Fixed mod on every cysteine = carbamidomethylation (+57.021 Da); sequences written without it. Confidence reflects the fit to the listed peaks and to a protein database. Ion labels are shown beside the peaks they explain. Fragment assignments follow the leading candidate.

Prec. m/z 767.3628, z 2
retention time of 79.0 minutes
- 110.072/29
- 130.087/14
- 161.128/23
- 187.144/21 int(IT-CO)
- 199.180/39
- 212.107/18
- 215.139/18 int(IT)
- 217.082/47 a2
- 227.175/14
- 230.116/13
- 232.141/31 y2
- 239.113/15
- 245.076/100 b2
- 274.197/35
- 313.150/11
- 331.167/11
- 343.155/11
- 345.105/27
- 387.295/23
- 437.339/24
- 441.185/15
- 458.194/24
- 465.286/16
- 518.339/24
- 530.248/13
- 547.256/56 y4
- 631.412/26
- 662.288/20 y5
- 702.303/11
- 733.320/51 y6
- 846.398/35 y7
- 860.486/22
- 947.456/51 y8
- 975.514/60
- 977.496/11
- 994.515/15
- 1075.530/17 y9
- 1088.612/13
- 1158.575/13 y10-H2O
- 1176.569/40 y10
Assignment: DEITQTIADWEGR, 99%
PTMs: none | Calculated mass: 1532.7107 Da | Precursor mass error: +0.2 ppm | Share of listed intensity explained: 47% | Cleavages seen: 9 of 12 | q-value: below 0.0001 | Observed mass: 1532.711 Da | Residues whose order the peaks leave open: D1-E2, W10-E11, G12-R13

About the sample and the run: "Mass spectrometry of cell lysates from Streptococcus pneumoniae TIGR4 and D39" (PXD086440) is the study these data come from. Species listed for the study: Streptococcus pneumoniae TIGR4 and Streptococcus pneumoniae D39. Sample conditions: strain: TIGR4; genotype: wild type; material: cell lysate; extract: size-exclusion fractions 4-5, >10 kDa, SDS-PAGE band. The peptides come from proteins digested with trypsin. The experiment used Q Exactive HF as its mass spectrometer.